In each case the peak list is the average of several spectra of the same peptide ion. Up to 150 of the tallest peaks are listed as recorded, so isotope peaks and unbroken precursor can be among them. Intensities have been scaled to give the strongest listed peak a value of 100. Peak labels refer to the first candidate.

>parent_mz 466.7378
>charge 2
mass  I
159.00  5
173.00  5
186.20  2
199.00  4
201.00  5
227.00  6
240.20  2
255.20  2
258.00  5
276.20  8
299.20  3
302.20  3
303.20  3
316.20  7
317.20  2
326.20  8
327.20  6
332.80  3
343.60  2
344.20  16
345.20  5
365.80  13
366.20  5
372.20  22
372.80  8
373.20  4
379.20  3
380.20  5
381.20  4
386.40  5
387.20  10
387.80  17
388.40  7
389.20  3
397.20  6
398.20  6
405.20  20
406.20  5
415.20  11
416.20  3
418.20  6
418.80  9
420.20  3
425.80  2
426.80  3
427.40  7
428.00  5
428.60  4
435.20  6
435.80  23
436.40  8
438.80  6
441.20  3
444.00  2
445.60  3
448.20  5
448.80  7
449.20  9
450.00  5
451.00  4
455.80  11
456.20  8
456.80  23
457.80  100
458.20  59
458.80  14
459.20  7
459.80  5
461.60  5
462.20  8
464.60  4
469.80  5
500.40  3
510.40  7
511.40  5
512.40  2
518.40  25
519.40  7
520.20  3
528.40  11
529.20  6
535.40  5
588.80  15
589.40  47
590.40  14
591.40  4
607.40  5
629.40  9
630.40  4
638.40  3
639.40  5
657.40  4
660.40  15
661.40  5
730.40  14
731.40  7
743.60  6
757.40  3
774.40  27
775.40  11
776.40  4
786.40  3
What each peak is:
276.20	y2
405.20	y3
518.40	y4
589.40	y5
660.40	y6
774.40	y7
387.80	y7²⁺
344.20	b4
415.20	b5
528.40	b6
657.40	b7
786.40	b8
757.40	y7-NH3
255.20	b3-H2O
326.20	b4-H2O
397.20	b5-H2O
629.40	a7
387.20	y3-H2O or a5
457.80	prec-H2O²⁺
406.20	y3 M+1
416.20	b5 M+1
519.40	y4 M+1
590.40	y5 M+1
661.40	y6 M+1
775.40	y7 M+1
Likeliest peptide: GTNAAIEEK, probability 99%
Mods: none | Chemical formula: C38H65N11O16 | Share of listed intensity explained: 43% | Backbone bonds with an ion: 7 of 8 | Protein: Guanosine-3',5'-bis(diphosphate) 3'-pyrophosphohydrolase MESH1 (hddc3, Q568P1) | Protein positions: 160-168 | Protein's organism: Danio rerio

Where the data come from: Source species: Danio rerio. Peptides were fragmented with CID. MS2 resolution: low (0.5 m/z tolerance).